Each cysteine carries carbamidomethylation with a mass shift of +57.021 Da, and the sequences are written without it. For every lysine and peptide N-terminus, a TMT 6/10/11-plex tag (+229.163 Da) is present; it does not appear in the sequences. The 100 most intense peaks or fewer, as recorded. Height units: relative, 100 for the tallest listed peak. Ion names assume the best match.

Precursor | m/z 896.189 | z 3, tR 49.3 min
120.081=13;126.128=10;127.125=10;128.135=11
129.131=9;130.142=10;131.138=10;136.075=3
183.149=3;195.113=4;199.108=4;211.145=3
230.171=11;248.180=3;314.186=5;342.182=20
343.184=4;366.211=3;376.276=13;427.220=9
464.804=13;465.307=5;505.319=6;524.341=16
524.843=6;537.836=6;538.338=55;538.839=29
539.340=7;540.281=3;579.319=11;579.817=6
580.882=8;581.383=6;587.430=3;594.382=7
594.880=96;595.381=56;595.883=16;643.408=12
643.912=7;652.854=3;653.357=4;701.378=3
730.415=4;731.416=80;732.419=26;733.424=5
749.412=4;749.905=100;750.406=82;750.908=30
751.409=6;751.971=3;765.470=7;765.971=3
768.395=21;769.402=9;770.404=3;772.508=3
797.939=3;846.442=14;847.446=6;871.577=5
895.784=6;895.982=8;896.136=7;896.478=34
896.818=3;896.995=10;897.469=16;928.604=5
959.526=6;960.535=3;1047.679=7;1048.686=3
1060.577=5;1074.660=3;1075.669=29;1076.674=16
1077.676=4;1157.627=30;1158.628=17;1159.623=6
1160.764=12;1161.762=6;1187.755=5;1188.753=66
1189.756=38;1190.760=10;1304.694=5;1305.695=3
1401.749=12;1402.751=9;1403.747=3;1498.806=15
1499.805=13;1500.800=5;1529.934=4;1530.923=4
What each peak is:
376.276  y1
505.319  y2
731.416  y4
366.211  y4(2+)
846.442  y5
959.526  y6
1060.577  y7
1157.627  y8
579.319  y8(2+)
1304.694  y9
652.854  y9(2+)
1401.749  y10
701.378  y10(2+)
1498.806  y11
749.905  y11(2+)
587.430  b1
772.508  b3
871.577  b4
928.604  b5
464.804  b5(2+)
1075.669  b6
538.338  b6(2+)
1188.753  b7
594.880  b7(2+)
643.408  b8(2+)
1529.934  b10
765.470  b10(2+)
797.939  y12-17(2+)
1047.679  a6
1160.764  a7
183.149  int LP-28
195.113  int PP
199.108  int PT
211.145  int LP
342.182  int PPF
427.220  int PTLD
540.281  int PPFPT
120.081  immonium F
230.171  whole tag
126.128  reporter
127.125  reporter
128.135  reporter
129.131  reporter
130.142  reporter
131.138  reporter
343.184  int PPF iso1
465.307  b5(2+) iso1
538.839  b6(2+) iso1
539.340  b6(2+) iso2
579.817  y8(2+) iso1
595.381  b7(2+) iso1
595.883  b7(2+) iso2
643.912  b8(2+) iso1
653.357  y9(2+) iso1
732.419  y4 iso1
733.424  y4 iso2
750.406  y11(2+) iso1
750.908  y11(2+) iso2
751.409  y11(2+) iso3
765.971  b10(2+) iso1
847.446  y5 iso1
960.535  y6 iso1
1048.686  a6 iso1
1076.674  b6 iso1
1077.676  b6 iso2
1158.628  y8 iso1
1159.623  y8 iso2
1161.762  a7 iso1
1189.756  b7 iso1
1190.760  b7 iso2
1305.695  y9 iso1
1402.751  y10 iso1
1403.747  y10 iso2
1499.805  y11 iso1
1500.800  y11 iso2
Assignment: KANVGFLPPFPTLDPEEK
Reliability: 99%
Explained intensity: 86%; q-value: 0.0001; Protein: Afamin (Afm, P36953); Species: Rattus norvegicus; Observed mass: 2685.545 Da; Order not fixed by the main ion series: A2-N3, P15-E16

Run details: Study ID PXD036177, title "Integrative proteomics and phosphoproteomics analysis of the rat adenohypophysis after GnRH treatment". Sampled organism(s): Rattus norvegicus. Recorded for this sample: material: adenohypophysis; multiplexed conditions: negative control and GnRH (gonadorelin) treated. The sample was digested using trypsin. The fragmentation method was HCD, and the measurements were made on Q Exactive HF.